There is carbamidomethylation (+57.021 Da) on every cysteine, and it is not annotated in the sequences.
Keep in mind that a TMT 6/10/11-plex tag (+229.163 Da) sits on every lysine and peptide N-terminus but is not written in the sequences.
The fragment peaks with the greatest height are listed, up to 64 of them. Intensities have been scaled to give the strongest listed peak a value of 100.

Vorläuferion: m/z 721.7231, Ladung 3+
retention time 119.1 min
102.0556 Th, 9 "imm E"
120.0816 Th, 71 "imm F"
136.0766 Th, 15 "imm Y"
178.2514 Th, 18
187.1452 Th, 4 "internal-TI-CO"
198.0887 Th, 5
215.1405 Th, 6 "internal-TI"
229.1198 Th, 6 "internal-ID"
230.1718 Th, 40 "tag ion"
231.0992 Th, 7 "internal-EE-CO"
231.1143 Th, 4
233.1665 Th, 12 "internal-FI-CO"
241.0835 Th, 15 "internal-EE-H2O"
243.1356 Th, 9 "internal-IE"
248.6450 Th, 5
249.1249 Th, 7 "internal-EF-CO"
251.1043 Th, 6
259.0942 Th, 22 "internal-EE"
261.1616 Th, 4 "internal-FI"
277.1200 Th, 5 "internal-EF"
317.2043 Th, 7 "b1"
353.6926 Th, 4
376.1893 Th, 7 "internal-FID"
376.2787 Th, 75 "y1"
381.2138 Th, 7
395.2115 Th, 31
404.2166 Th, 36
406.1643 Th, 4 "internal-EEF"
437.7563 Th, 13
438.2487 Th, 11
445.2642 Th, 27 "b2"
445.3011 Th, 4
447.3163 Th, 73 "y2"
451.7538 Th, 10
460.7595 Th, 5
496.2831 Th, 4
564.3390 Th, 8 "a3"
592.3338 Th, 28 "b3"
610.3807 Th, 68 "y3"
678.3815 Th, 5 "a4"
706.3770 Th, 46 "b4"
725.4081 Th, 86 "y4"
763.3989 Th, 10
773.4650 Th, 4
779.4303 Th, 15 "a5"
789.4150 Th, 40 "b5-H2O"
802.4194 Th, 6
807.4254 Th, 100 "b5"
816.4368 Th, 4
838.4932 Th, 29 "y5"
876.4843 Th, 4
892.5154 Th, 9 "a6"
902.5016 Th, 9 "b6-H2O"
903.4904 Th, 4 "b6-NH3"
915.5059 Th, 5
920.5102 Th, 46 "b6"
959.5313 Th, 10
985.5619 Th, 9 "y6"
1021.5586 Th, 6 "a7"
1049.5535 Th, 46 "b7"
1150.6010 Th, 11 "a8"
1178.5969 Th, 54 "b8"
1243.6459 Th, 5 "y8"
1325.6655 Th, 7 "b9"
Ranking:
1. SQFNTIEEFIDYAK - firm, 99%
PTMs: only the fixed ones
Molecular formula: C94[13C]8H153N19[15N]2O30
Source protein: Uncharacterized protein (Dhaf_2078, B8FRX7)
Protein positions: 152-165
Species: Desulfitobacterium hafniense
Neutral mass: 2162.147 Da
Order not fixed by the main ion series: none

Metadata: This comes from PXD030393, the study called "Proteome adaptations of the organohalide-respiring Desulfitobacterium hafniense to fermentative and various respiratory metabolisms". The sample under study is from Desulfitobacterium hafniense DCB-2. Protease: trypsin. Note that the data were acquired on Orbitrap Fusion Lumos with HCD fragmentation.